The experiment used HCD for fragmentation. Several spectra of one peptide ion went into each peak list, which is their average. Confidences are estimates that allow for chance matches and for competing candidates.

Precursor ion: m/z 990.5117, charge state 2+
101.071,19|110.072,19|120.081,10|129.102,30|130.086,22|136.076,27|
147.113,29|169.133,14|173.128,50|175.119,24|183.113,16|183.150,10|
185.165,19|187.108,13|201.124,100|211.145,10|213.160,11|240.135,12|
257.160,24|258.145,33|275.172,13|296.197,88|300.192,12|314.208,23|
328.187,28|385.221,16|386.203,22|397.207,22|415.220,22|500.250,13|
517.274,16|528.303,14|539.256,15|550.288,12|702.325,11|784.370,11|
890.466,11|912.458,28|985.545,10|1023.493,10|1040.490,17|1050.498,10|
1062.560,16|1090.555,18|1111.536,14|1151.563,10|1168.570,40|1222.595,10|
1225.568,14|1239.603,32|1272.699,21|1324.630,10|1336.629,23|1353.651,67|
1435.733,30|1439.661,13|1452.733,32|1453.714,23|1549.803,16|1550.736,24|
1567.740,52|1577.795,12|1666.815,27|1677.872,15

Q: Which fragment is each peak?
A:
539.256 y4
702.325 y5
912.458 y7
1040.490 y8
1111.536 y9
1168.570 y10
1239.603 y11
1353.651 y12
1452.733 y13
1567.740 y14
784.370 y14^2
1666.815 y15
890.466 y16^2
201.124 b2
314.208 b3
528.303 b5
1023.493 y8-NH3
1151.563 y10-NH3
1222.595 y11-NH3
1336.629 y12-NH3
1550.736 y14-NH3
183.113 b2-H2O
296.197 b3-H2O
173.128 a2
183.150 internal PL-CO
185.165 internal IV-CO
211.145 internal PL
213.160 internal IV
300.192 internal SIV
328.187 internal IVD
415.220 internal SIVD
101.071 imm Q
136.076 imm Y
1453.714 y13 M+1

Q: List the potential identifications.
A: LSIVDVNAGAQPLYNQQK, carrying a sodium ion in place of a proton (+21.982 Da) at an undetermined site, probability 0.99

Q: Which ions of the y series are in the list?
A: y4, y5, y7, y8, y9, y10, y11, y12, y13, y14, y15 and y16.

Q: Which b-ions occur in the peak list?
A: b2, b3 and b5.